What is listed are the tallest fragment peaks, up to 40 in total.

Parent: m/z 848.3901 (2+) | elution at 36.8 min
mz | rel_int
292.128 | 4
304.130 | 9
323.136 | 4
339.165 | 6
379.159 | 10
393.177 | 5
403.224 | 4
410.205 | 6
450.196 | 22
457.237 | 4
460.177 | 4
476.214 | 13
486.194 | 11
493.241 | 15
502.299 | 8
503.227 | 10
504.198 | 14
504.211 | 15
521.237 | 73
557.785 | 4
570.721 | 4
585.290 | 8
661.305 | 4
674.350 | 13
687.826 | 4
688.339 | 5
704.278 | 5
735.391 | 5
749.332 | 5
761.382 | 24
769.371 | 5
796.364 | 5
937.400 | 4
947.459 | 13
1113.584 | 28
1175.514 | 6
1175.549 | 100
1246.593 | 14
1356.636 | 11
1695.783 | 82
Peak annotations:
403.224: y(3)
502.299: y(4)
674.350: y(6)
761.382: y(7)
947.459: y(8)
1175.549: y(10)
1246.593: y(11)
687.826: y(12) 2+
769.371: y(13) 2+
450.196: b(4)
521.237: b(5)
749.332: b(7)
1356.636: y(12)-H2O
304.130: b(3)-H2O
503.227: b(5)-H2O
504.211: b(5)-NH3
493.241: a(5)
1695.783: prec
292.128: internal-YQ
Hits:
1. ASYQAPMWSGDVEVR - 99%
Mods: none | Chemical formula: C74H110N20O24S | Intensity explained: 74% | Bond coverage: 9 of 14 | Protein's organism: Caulobacter vibrioides

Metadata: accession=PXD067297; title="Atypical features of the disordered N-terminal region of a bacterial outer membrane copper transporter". The sample was taken from Caulobacter vibrioides NA1000. Sample details: strain: NA1000; medium: PYE. Digestion enzyme: trypsin. The mass spectrometer used for acquisition was timsTOF Pro.